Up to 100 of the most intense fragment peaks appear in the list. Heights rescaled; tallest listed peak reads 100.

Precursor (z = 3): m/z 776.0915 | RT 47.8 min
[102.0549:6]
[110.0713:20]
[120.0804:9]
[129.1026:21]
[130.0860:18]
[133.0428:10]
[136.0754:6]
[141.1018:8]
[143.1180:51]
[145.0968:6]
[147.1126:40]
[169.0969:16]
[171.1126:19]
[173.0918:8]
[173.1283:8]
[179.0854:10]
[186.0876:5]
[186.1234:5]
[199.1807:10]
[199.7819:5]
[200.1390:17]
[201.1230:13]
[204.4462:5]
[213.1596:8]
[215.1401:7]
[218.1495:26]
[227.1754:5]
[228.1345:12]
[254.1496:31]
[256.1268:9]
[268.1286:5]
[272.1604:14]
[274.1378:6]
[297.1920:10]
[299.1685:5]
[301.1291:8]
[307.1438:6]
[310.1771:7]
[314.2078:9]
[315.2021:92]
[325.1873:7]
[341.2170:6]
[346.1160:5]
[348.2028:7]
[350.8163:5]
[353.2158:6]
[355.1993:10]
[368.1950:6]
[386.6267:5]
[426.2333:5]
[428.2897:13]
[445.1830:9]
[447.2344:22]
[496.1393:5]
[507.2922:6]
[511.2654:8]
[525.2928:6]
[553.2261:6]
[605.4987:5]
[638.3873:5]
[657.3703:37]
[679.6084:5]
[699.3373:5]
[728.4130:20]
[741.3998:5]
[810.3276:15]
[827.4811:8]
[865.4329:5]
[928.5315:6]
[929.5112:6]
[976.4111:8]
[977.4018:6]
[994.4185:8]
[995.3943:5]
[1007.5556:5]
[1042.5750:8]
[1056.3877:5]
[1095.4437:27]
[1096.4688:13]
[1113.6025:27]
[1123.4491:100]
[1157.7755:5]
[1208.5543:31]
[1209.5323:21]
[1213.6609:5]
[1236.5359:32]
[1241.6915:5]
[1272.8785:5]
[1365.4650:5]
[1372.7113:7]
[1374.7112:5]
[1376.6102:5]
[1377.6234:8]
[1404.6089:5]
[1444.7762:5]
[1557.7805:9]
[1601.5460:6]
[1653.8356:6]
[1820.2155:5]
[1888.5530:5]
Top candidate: GITATVLINAC[+57.0215]VANTVAPLHYK
Est. probability: 0.99
Modified residues: carbamidomethylation on C11
Molecular formula: C104H172N28O30S
Monoisotopic mass: 2325.2515 Da
Precursor mass error: +0.5 ppm
Bond coverage: 13 of 21
Observed mass: 2325.253 Da
Fragment matches:
147.1126,y1
310.1771,y2
447.2344,y3
657.3703,y5
728.4130,y6
827.4811,y7
928.5315,y8
1042.5750,y9
1113.6025,y10
1372.7113,y12
1557.7805,y14
171.1126,b2
272.1604,b3
1213.6609,b12
129.1026,y1-H2O
130.0860,y1-NH3
1653.8356,y15-NH3
254.1496,b3-H2O
325.1873,b4-H2O
426.2333,b5-H2O
638.3873,b7-H2O
143.1180,a2
256.1268,TAT-H2O internal
274.1378,TAT internal
314.2078,TVL internal
341.2170,LIN internal
346.1160,NAC[+57.0215] internal
348.2028,PLH internal
445.1830,NAC[+57.0215]V internal
511.2654,PLHY internal
110.0713,Imm-H
133.0428,Imm-C(cam)
136.0754,Imm-Y

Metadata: Experimental condition: run type: standard. Fragmentation type: HCD. These are synthetic peptides, not a digest.